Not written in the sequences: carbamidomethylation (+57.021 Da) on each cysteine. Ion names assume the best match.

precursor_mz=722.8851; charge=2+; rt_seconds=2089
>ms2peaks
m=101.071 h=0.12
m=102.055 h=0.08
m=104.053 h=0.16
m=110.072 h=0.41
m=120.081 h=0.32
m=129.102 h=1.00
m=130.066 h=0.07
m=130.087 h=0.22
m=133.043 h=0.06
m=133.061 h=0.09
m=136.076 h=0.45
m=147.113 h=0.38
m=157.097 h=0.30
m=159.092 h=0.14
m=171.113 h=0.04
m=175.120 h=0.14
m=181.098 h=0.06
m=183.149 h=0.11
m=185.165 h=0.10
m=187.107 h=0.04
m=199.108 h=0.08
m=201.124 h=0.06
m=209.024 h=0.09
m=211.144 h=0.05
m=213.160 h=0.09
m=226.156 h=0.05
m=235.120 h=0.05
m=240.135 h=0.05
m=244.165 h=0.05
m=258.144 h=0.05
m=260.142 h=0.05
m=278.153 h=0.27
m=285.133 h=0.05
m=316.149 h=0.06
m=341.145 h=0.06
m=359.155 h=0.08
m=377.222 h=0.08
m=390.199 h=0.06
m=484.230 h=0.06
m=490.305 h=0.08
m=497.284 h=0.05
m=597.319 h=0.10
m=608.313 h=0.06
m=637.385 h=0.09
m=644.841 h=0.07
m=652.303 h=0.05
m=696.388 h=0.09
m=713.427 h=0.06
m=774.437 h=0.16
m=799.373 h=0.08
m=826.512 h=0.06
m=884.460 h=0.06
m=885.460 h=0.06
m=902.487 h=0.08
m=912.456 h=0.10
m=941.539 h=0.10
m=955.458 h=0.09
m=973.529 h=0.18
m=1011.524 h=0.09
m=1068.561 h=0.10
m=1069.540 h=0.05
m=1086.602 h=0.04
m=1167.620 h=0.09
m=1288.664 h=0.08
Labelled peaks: 147.113 -> y1; 278.153 -> y2; 377.222 -> y3; 490.305 -> y4; 637.385 -> y5; 774.437 -> y6; 902.487 -> y7; 973.529 -> y8; 1086.602 -> y9; 1288.664 -> y11; 644.841 -> y11(2+); 157.097 -> b2; 359.155 -> b4; 955.458 -> b9; 1068.561 -> b10; 1167.620 -> b11; 130.087 -> y1-NH3; 260.142 -> y2-H2O; 885.460 -> y7-NH3; 341.145 -> b4-H2O; 129.102 -> a2; 185.165 -> internal-LV-CO; 187.107 -> internal-VS; 213.160 -> internal-LV; 285.133 -> internal-HF; 316.149 -> internal-SDL; 484.230 -> internal-AQHF; 497.284 -> internal-HFLV; 101.071 -> immonium Q; 104.053 -> immonium M; 110.072 -> immonium H; 120.081 -> immonium F
Best hit: GVSDLAQHFLVMK, probability 99%
Precursor error: +0.8 ppm
Matched intensity: 65%
Bond coverage: 10 of 12
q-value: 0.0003
Measured neutral mass: 1443.756 Da

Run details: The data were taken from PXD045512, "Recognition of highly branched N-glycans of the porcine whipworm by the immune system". Derived from Trichuris suis. Digestion protease: trypsin. Instrument | Q Exactive.